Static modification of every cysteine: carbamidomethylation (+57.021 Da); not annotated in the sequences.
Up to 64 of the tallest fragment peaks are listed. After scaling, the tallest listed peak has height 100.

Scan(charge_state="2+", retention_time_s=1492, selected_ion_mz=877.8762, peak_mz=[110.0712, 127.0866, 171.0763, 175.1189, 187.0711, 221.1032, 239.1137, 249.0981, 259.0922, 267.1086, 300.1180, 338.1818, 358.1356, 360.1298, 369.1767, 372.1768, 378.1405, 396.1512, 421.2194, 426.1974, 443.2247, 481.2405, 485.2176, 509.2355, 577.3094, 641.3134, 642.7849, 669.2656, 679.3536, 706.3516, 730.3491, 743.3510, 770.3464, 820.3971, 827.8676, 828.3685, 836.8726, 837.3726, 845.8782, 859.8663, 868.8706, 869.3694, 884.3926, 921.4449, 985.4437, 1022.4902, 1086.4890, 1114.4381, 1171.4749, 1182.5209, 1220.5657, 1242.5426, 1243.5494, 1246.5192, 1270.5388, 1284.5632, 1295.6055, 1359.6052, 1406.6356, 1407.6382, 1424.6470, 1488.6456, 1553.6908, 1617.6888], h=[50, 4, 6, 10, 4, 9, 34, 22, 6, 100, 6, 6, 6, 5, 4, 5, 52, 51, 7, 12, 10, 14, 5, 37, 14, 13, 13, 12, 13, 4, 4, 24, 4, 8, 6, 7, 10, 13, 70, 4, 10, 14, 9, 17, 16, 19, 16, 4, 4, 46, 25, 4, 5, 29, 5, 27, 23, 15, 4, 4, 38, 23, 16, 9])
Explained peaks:
175.1189 → y1 +R
338.1818 → y2 +Y
485.2176 → y3 +M[+15.9949]
641.3134 → y5 +GV
770.3464 → y6 +E
884.3926 → y7 +N
985.4437 → y8 +T
1086.4890 → y9 +T
1246.5192 → y10 +C
1359.6052 → y11 +I
1488.6456 → y12 +E
1617.6888 → y13 +E
267.1086 → b2 +HE
396.1512 → b3 +E
509.2355 → b4 +I
669.2656 → b5 +C
1114.4381 → b9
1171.4749 → b10 +G
1270.5388 → b11 +V
421.2194 → y3-64
577.3094 → y5-64
706.3516 → y6-64
820.3971 → y7-64
921.4449 → y8-64
1022.4902 → y9-64
1182.5209 → y10-64
1295.6055 → y11-64
1424.6470 → y12-64
1553.6908 → y13-64
249.0981 → b2-18
378.1405 → b3-18
239.1137 → a2
481.2405 → a4
1242.5426 → a11
845.8782 → precursor-64(2+)
868.8706 → precursor-18(2+)
869.3694 → precursor-17(2+)
187.0711 → int. EG
259.0922 → int. EE
372.1768 → int. EEI
110.0712 → imm(H)
1243.5494 → a11+i
Matches:
  HEEICTTNEGVM[+15.9949]YR (prob. 99%)
Elemental formula: C71H111N21O27S2; Intensity explained: 80%; Bonds covered: 13 of 13; Taxon: Homo sapiens; Cleavage: one end was not made by the enzyme

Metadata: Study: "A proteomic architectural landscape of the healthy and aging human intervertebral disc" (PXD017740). The sample was prepared from Homo sapiens. The enzyme used for digestion was trypsin. Which instrument and fragmentation? Orbitrap Fusion Lumos and HCD.